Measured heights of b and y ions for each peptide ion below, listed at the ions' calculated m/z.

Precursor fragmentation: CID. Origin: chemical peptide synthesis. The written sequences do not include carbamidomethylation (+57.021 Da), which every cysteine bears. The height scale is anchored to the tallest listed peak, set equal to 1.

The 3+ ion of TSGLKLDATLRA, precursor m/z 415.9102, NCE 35
189.087:0.132 b2 | 230.648:0.026 y4^2+ | 246.108:0.013 b3 | 266.166:0.026 y5^2+ | 358.203:0.026 b7^2+ | 359.193:0.132 b4 |
380.222:0.026 y7^2+ | 393.721:0.026 b8^2+ | 444.269:0.066 y8^2+ | 460.288:0.066 y4 | 500.811:0.066 y9^2+ | 529.322:1.000 y10^2+ |
531.325:0.053 y5 | 572.838:0.237 y11^2+ | 578.838:0.026 b11^2+ | 646.352:0.026 y6 | 715.398:0.013 b7 | 759.436:0.013 y7

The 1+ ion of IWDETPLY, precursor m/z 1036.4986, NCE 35
300.171:0.030 b2 | 392.218:0.750 y3 | 415.198:0.110 b3 | 493.266:0.230 y4 | 544.240:0.040 b4 | 622.308:0.030 y5 |
645.288:1.000 b5 | 737.335:0.060 y6 | 742.341:0.120 b6 | 855.425:0.830 b7 | 923.415:0.030 y7

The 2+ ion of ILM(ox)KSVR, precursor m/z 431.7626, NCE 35
175.119:0.105 y1 | 227.175:0.263 b2 | 274.187:0.053 y2 | 318.679:1.000 y5^2+ | 361.219:0.368 y3 | 374.211:0.158 b3 |
375.221:0.842 y6^2+ | 489.314:0.579 y4 | 502.306:0.053 b4 | 636.350:0.737 y5 | 749.434:0.053 y6

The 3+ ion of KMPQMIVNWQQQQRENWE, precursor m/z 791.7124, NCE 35
260.143:0.020 b2 | 334.140:0.090 y2 | 357.195:0.020 b3 | 414.727:0.020 b7^2+ | 431.196:0.020 y6^2+ | 448.183:0.030 y3 |
485.254:0.010 b4 | 495.225:0.010 y7^2+ | 559.255:0.040 y8^2+ | 564.788:0.030 b9^2+ | 577.225:0.030 y4 | 616.295:0.030 b5 |
623.284:0.030 y9^2+ | 628.818:0.080 b10^2+ | 692.847:0.090 b11^2+ | 716.324:0.110 y10^2+ | 729.379:0.110 b6 | 733.326:0.270 y5 |
756.876:0.100 b12^2+ | 773.345:0.140 y11^2+ | 820.905:0.110 b13^2+ | 822.879:0.070 y12^2+ | 828.447:0.100 b7 | 861.385:0.080 y6 |
879.421:0.030 y13^2+ | 898.956:0.290 b14^2+ | 942.490:0.070 b8 | 944.942:0.030 y14^2+ | 963.477:0.340 b15^2+ | 989.444:0.070 y7 |
1020.499:1.000 b16^2+ | 1057.497:0.170 y16^2+ | 1113.538:0.410 b17^2+ | 1117.502:0.070 y8 | 1123.017:0.020 y17^2+ | 1128.569:0.040 b9 |
1245.561:0.020 y9 | 1256.628:0.030 b10 | 1384.686:0.020 b11

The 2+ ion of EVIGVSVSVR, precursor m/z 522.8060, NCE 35
175.119:0.020 y1 | 229.118:0.100 b2 | 274.187:0.030 y2 | 323.698:0.060 y6^2+ | 342.202:0.050 b3 | 361.219:0.160 y3 |
399.224:0.030 b4 | 408.751:0.290 y8^2+ | 460.288:0.110 y4 | 498.292:0.140 b5 | 547.320:1.000 y5 | 585.324:0.020 b6 |
646.388:0.070 y6 | 684.393:0.010 b7 | 703.410:0.320 y7 | 816.494:0.220 y8

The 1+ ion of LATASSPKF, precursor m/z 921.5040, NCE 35
294.181:0.080 y2 | 357.213:0.030 b4 | 391.234:1.000 y3 | 444.245:0.020 b5 | 478.266:0.320 y4 | 531.277:0.070 b6 |
565.298:0.180 y5 | 628.330:0.050 b7 | 636.335:0.150 y6 | 737.383:0.510 y7 | 756.425:0.120 b8 | 808.420:0.060 y8

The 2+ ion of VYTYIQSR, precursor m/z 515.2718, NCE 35
262.151:0.080 y2 | 263.139:0.360 b2 | 333.682:0.050 y5^2+ | 364.187:0.140 b3 | 384.206:0.060 y6^2+ | 390.210:0.170 y3 |
465.738:0.040 y7^2+ | 503.294:0.180 y4 | 527.250:0.020 b4 | 640.334:0.080 b5 | 666.357:0.240 y5 | 767.405:1.000 y6 |
768.393:0.350 b6 | 855.425:0.010 b7 | 930.468:0.030 y7

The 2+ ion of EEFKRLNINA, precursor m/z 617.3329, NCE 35
204.098:0.070 y2 | 259.092:0.080 b2 | 317.182:0.060 y3 | 402.224:0.020 b6^2+ | 406.161:0.030 b3 | 414.756:0.050 y7^2+ |
431.225:0.060 y4 | 459.246:0.040 b7^2+ | 488.290:0.980 y8^2+ | 515.788:0.240 b8^2+ | 534.256:0.110 b4 | 544.309:0.110 y5 |
552.812:0.210 y9^2+ | 572.809:1.000 b9^2+ | 690.357:0.070 b5 | 700.410:0.300 y6 | 803.441:0.150 b6 | 828.505:0.140 y7 |
917.484:0.170 b7 | 975.573:0.160 y8 | 1030.568:0.160 b8

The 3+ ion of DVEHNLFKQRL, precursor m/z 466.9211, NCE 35
215.103:0.050 b2 | 346.216:0.030 y5^2+ | 416.262:0.080 y3 | 528.309:0.410 y8^2+ | 544.357:0.070 y4 | 592.830:1.000 y9^2+ |
595.247:0.010 b5 | 634.331:0.010 b10^2+ | 642.365:0.010 y10^2+ | 691.425:0.040 y5 | 708.331:0.030 b6 | 804.509:0.010 y6 |
855.400:0.020 b7 | 918.552:0.020 y7

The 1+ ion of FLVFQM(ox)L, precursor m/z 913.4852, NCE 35
261.160:0.050 b2 | 279.137:0.150 y2 | 360.228:0.150 b3 | 407.196:0.280 y3 | 507.297:0.190 b4 | 554.264:1.000 y4 |
635.355:0.680 b5 | 653.333:0.530 y5 | 766.417:0.020 y6 | 782.391:0.840 b6

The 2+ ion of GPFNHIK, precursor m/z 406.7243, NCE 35
147.113:0.117 y1 | 155.081:0.078 b2 | 260.197:0.104 y2 | 277.130:0.182 b5^2+ | 302.150:0.065 b3 | 329.687:0.117 y5^2+ |
333.672:0.026 b6^2+ | 378.214:0.195 y6^2+ | 397.256:1.000 y3 | 416.193:0.039 b4 | 511.299:0.169 y4 | 553.252:0.195 b5 |
658.367:0.273 y5 | 666.336:0.260 b6

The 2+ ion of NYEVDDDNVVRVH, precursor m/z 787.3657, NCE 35
255.145:0.092 y2 | 278.114:0.245 b2 | 407.156:0.459 b3 | 411.246:0.561 y3 | 419.730:0.031 y7^2+ | 477.244:0.031 y8^2+ |
506.225:0.153 b4 | 510.315:0.449 y4 | 534.757:0.051 y9^2+ | 584.291:0.204 y10^2+ | 609.383:0.143 y5 | 621.251:0.102 b5 |
648.813:0.490 y11^2+ | 660.297:0.143 b11^2+ | 709.831:0.122 b12^2+ | 723.426:0.602 y6 | 730.344:0.286 y12^2+ | 736.278:0.163 b6 |
838.453:0.459 y7 | 851.305:0.153 b7 | 953.480:0.612 y8 | 965.348:0.061 b8 | 1064.417:0.214 b9 | 1068.507:1.000 y9 |
1163.485:0.133 b10 | 1167.575:0.582 y10 | 1296.618:0.214 y11 | 1319.586:0.306 b11 | 1418.655:0.775 b12

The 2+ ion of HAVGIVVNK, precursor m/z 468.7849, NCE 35
147.113:0.040 y1 | 209.103:0.760 b2 | 261.156:0.240 y2 | 289.176:0.010 b6^2+ | 308.172:0.200 b3 | 338.711:0.020 b7^2+ |
360.224:0.130 y3 | 365.193:0.020 b4 | 395.732:0.010 b8^2+ | 459.293:0.540 y4 | 478.277:0.100 b5 | 572.377:0.050 y5 |
577.346:0.330 b6 | 629.398:0.500 y6 | 676.414:0.360 b7 | 728.466:1.000 y7 | 790.457:0.120 b8 | 799.504:0.320 y8